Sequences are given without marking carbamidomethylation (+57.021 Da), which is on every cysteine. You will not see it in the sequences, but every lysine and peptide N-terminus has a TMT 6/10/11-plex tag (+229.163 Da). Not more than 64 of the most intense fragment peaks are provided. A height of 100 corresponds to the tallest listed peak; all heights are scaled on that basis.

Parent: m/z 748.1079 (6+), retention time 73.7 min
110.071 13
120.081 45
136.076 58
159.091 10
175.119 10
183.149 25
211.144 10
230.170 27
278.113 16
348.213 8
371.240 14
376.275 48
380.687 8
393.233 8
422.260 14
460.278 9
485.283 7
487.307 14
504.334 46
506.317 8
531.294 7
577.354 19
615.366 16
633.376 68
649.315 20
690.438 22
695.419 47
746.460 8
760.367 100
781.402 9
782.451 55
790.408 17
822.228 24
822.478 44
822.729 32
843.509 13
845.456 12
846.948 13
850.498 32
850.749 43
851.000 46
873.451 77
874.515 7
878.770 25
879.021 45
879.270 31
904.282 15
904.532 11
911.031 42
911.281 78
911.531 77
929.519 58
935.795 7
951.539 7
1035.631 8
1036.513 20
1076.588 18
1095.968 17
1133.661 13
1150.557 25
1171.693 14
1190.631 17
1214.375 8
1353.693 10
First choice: YIAIVSTTVETKEPEKEIRPALELLEPIEQK, probable
Molecular formula: C193[13C]16H348N42[15N]4O60
Error: +0.6 ppm
Explained intensity: 25%
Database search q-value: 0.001
Species: Mus musculus
Neutral mass: 4482.604 Da
Assigned peaks: 376.275 -> y1, 504.334 -> y2, 633.376 -> y3, 746.460 -> y4, 843.509 -> y5, 422.260 -> y5 2+, 393.233 -> b1, 506.317 -> b2, 577.354 -> b3, 690.438 -> b4, 1095.968 -> b23 3+, 1133.661 -> b24 3+, 1214.375 -> b26 3+, 487.307 -> y2-NH3, 615.366 -> y3-H2O, 874.515 -> b12-NH3 2+, 136.076 -> imm(Y), 230.170 -> whole tag

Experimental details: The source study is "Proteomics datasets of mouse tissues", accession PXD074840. The biological material was derived from Mus musculus. Conditions of this sample: strain: C57BL/6N; sex: male and female mixed in TMT set. The enzyme used for digestion was trypsin. The measurements used Orbitrap Exploris 240 as the mass spectrometer and HCD for fragmentation.